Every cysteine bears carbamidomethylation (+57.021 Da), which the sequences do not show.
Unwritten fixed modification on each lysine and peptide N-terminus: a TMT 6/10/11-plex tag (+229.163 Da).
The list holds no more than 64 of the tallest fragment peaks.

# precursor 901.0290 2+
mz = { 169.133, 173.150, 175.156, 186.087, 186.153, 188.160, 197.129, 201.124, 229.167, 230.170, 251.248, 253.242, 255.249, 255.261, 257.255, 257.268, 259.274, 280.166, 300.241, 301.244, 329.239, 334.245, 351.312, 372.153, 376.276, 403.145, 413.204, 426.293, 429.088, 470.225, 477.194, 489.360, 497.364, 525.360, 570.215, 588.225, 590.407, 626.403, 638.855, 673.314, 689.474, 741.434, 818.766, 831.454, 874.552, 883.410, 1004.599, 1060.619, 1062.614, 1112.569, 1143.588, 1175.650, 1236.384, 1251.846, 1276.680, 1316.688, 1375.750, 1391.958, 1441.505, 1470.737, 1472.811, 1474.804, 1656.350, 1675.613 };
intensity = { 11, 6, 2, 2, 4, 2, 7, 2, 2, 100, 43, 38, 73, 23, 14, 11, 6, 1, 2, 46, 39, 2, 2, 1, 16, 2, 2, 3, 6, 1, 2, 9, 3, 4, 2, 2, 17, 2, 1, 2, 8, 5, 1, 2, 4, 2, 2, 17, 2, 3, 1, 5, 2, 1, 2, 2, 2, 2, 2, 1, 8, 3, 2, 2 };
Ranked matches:
* VPVTN[Deamidated]GEGQVTLK, 0.99
Elemental formula: C74[13C]8H139N17[15N]2O25; Error: +2.0 ppm; Backbone bonds with an ion: 10 of 12; Organism: Cyprinodon variegatus; Order taken from the database: G6-E7, G8-Q9
Fragment matches:
y_1 +K: 376.276
y_2 +L: 489.360
y_3 +T: 590.407
y_4 +V: 689.474
y_6 +GQ: 874.552
y_8 +GE: 1060.619
y_9 +N[Deamidated]: 1175.650
y_10 +T: 1276.680
y_10(2+): 638.855
y_11 +V: 1375.750
y_12 +P: 1472.811
b_1 +V: 329.239
b_2 +P: 426.293
b_3 +V: 525.360
b_4 +T: 626.403
b_5 +N[Deamidated]: 741.434
b_9: 1112.569
a_1: 301.244
a_3: 497.364
internal GEGQ: 372.153
internal TN[Deamidated]GE: 403.145
internal PVTN[Deamidated]: 413.204
internal PVTN[Deamidated]G: 470.225
intact tag: 230.170

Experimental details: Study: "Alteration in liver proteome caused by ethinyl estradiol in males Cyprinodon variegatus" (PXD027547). Origin (species): Cyprinodon variegatus. Enzymatic digestion was performed using trypsin. Note that the instrument was LTQ Orbitrap Elite.